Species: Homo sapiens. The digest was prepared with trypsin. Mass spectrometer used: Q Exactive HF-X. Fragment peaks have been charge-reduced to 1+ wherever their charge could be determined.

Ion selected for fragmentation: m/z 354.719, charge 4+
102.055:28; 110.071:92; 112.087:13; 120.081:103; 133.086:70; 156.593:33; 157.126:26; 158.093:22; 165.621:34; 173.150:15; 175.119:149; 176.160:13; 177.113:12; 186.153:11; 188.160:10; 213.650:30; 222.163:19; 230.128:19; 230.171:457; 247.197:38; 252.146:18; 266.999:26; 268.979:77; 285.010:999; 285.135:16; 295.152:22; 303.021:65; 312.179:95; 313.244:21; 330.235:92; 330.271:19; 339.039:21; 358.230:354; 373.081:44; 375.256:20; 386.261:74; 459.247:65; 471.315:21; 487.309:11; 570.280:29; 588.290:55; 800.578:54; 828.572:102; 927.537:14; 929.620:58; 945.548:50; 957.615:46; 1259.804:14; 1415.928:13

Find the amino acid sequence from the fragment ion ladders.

The neutral mass calculated from the precursor m/z 354.719 and charge 4+ is 1414.847 Da.

We read the y series from the C-terminus, starting from water plus a proton (19.018):
y1 175.119: +156.101 = R
y2 312.179: +137.060 = H
y3 459.247: +147.068 = F
y4 588.290: +129.043 = E
y5 945.548: +357.258 = K(+229.16)
What remains between the final y ion and the whole peptide (MH+)? 470.31 = a mass that would fit L/I + Q, after taking off the terminal +229.16

With a proton (1.007) as the starting point, the b ladder from the N-terminus reads:
b1 358.230: +357.223 = Q with the terminal +229.16
b2 471.315: +113.085 = L/I
b3 828.572: +357.257 = K(+229.16)
b4 957.615: +129.043 = E
Step from the last b ion to MH+ less water: 440.23 = a gap of unknown composition

It matches (+229.16)-QIK(+229.16)EFHR, which is 1414.845 Da by calculation. Caveat: nothing in these steps tells L from I.

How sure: confident
Peak annotations: Imm-E 102.06, Imm-H 110.07, Imm-R-NH3 112.09, Imm-F 120.08, y2 2+ 156.59, y1-NH3 158.09, y1 175.12, y3 2+ 230.13, tag ion 230.17, y2-NH3 295.15, y2 312.18, a1 330.24, b1 358.23, y3 459.25, b2 471.32, y4-H2O 570.28, y4 588.29, a3 800.58, b3 828.57, y5-H2O 927.54, a4 929.62, y5 945.55, b4 957.62